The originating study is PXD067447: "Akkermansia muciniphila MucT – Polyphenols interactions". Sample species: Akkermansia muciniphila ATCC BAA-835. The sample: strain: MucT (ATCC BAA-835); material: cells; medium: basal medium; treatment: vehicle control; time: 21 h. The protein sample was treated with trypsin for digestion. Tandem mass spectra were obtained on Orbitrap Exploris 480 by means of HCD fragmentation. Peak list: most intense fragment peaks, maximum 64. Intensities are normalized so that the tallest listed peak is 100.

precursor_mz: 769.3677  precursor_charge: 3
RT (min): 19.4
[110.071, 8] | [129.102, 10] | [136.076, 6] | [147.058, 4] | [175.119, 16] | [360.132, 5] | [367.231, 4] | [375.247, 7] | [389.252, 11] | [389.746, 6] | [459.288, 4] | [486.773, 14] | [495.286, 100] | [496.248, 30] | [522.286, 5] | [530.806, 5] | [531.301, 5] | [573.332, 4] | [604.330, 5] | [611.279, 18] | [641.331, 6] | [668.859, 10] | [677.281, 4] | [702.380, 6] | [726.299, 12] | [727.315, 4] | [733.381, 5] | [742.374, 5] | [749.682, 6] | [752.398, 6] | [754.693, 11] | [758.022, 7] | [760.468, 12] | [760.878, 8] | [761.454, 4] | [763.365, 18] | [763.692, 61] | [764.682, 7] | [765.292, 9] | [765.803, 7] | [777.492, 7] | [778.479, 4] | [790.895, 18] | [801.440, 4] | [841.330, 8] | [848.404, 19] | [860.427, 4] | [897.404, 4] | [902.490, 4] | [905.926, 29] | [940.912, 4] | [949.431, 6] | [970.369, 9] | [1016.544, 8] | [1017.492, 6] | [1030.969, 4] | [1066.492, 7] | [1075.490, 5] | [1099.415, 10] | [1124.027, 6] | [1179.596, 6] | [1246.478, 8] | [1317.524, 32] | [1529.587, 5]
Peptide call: RLRLTHPDAFEEDDDSYAR
Estimated probability: 0.99
Formula: C98H148N30O35
Calculated monoisotopic mass: 2305.0723 Da
Mass error: +3.9 ppm
Share of listed intensity explained: 75%
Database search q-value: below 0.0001
Taxon: Akkermansia muciniphila
Precursor neutral mass: 2305.081 Da
Residues the ladder does not order: L2-R3, L4-H6, P7-D8
Assigned peaks: y1 (175.119), y4 (496.248), y5 (611.279), y6 (726.299), y7 (841.330), y8 (970.369), y9 (1099.415), y10 (1246.478), y11 (1317.524), y13 (1529.587), y13^2+ (765.292), y16^2+ (940.912), y18^2+ (1075.490), b6 (777.492), b6^2+ (389.252), b8^2+ (495.286), b9^2+ (530.806), b10^2+ (604.330), b11^2+ (668.859), b12^2+ (733.381), b13^2+ (790.895), b14^2+ (848.404), b15^2+ (905.926), b16^2+ (949.431), b17^2+ (1030.969), b18^2+ (1066.492), b6-NH3 (760.468), b8-NH3^2+ (486.773), b9-NH3^2+ (522.286), b15-NH3^2+ (897.404), precursor-H2O^3+ (763.365), precursor-NH3^3+ (763.692), H immonium (110.071), Y immonium (136.076)